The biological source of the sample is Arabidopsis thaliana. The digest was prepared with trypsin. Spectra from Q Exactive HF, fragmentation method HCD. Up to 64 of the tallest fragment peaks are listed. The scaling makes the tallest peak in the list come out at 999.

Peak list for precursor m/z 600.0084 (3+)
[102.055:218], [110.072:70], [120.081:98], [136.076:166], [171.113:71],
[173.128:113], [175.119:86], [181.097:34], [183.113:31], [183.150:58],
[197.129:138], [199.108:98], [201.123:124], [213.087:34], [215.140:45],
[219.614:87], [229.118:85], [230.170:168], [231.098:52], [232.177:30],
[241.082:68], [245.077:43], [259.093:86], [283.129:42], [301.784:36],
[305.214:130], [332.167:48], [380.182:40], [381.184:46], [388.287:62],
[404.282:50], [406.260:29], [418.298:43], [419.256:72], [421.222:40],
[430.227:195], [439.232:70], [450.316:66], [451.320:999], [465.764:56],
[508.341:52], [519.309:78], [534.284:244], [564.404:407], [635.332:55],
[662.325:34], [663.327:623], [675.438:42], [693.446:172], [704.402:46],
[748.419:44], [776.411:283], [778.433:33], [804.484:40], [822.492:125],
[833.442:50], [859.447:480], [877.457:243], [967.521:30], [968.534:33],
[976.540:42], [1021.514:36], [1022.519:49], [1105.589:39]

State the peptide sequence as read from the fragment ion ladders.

For precursor m/z 600.0084 and charge 3+: neutral mass 1797.003 Da.

y ions, from the C-terminus, starting at water plus a proton (19.018):
y1 451.320: +432.302 = K(+304.21)
y2 564.404: +113.084 = L/I
y3 693.446: +129.042 = E
y4 822.492: +129.046 = E
Going from the last y ion to the whole peptide (MH+): 975.52 = an unread stretch

The b ladder begins at 1.007 (a proton) and is read from the N-terminus:
b1 419.256: +418.249 = N with the terminal +304.21
b2 534.284: +115.028 = D
b3 663.327: +129.043 = E
b4 776.411: +113.084 = L/I
b5 877.457: +101.046 = T

From b 877.457, y 822.492 and the neutral mass: 99.07 = V

For the matched peptide, (+304.21)-NDELTVEELK(+304.21), the calculated mass is 1797.002 Da. Note that the steps do not separate L from I.

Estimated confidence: 0.99
Annotated peaks:
- y1, 451.320
- y2, 564.404
- y3, 693.446
- y4, 822.492
- b1, 419.256
- b2, 534.284
- b3, 663.327
- b4, 776.411
- b5, 877.457
- y3-18, 675.438
- y4-18, 804.484
- b5-18, 859.447
- a3, 635.332
- a4, 748.419
- internal-TV-28, 173.128
- internal-TV-18, 183.113
- internal-LT-18, 197.129
- internal-TV, 201.123
- internal-LT, 215.140
- internal-VE, 229.118
- internal-EE-28, 231.098
- internal-EE-18, 241.082
- internal-DE, 245.077
- internal-EE, 259.093
- E immonium, 102.055
- cleaved tag, 305.214